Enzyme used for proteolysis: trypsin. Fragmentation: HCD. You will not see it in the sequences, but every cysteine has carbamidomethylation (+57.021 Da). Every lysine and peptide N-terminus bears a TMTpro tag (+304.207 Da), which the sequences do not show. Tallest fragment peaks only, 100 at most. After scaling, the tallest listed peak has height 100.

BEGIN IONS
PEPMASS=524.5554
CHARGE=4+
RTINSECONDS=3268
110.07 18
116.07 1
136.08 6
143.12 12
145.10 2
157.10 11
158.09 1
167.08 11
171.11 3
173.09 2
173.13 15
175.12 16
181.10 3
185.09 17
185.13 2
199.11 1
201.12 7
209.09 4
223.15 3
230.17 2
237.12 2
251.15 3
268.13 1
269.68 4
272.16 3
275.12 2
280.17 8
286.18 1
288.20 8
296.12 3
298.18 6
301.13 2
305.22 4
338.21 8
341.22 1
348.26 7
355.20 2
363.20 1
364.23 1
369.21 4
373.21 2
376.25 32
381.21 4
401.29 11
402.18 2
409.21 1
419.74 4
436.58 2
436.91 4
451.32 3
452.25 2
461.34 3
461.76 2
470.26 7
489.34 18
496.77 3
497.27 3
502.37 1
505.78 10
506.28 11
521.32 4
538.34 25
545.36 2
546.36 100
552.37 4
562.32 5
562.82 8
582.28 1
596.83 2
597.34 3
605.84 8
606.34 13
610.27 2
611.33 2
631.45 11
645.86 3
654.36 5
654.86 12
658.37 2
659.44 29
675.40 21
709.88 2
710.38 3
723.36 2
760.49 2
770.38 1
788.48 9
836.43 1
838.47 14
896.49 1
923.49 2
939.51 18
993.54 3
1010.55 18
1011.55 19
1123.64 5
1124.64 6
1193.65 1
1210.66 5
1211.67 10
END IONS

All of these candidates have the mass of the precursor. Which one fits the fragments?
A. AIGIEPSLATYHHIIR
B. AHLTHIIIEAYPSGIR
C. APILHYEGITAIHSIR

(A)
A count of matched b and y ions gives 24 for A, 4 for B and 3 for C.

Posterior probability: 99%
Interpreted peaks: 175.12 is y(1) +R, 288.20 is y(2) +I, 401.29 is y(3) +I, 538.34 is y(4) +H, 269.68 is y(4)++, 675.40 is y(5) +H, 338.21 is y(5)++, 838.47 is y(6) +Y, 419.74 is y(6)++, 939.51 is y(7) +T, 470.26 is y(7)++, 1010.55 is y(8) +A, 505.78 is y(8)++, 1123.64 is y(9) +L, 562.32 is y(9)++, 1210.66 is y(10) +S, 605.84 is y(10)++, 654.36 is y(11)++ +P, 436.58 is y(11)+++, 376.25 is b(1) +A, 489.34 is b(2) +I, 546.36 is b(3) +G, 659.44 is b(4) +I, 788.48 is b(5) +E, 158.09 is y(1)-NH3, 521.32 is y(4)-NH3, 658.37 is y(5)-NH3, 496.77 is y(8)-H2O++, 1193.65 is y(10)-NH3, 596.83 is y(10)-H2O++, 645.86 is y(11)-NH3++, 709.88 is y(12)-H2O++, 348.26 is a(1), 461.34 is a(2), 631.45 is a(4), 760.49 is a(5), 143.12 is int. IG-CO, 145.10 is int. AT-CO, 157.10 is int. PS-CO, 167.08 is int. PS-H2O, 171.11 is int. IG, 173.09 is int. AT, 173.13 is int. SL-CO, 185.09 is int. PS, 185.13 is int. LA, 201.12 is int. SL, 223.15 is int. HI-CO, 251.15 is int. HI, 272.16 is int. SLA, 275.12 is int. HH, 280.17 is int. PSL-H2O, 286.18 is int. LAT, 298.18 is int. PSL, 301.13 is int. YH, 364.23 is int. HII, 369.21 is int. PSLA, 373.21 is int. SLAT, 402.18 is int. TYH, 110.07 is immonium H, 136.08 is immonium Y, 305.22 is whole tag, 497.27 is y(8)-H2O++ isotope, 506.28 is y(8)++ isotope, 1011.55 is y(8) isotope, 1124.64 is y(9) isotope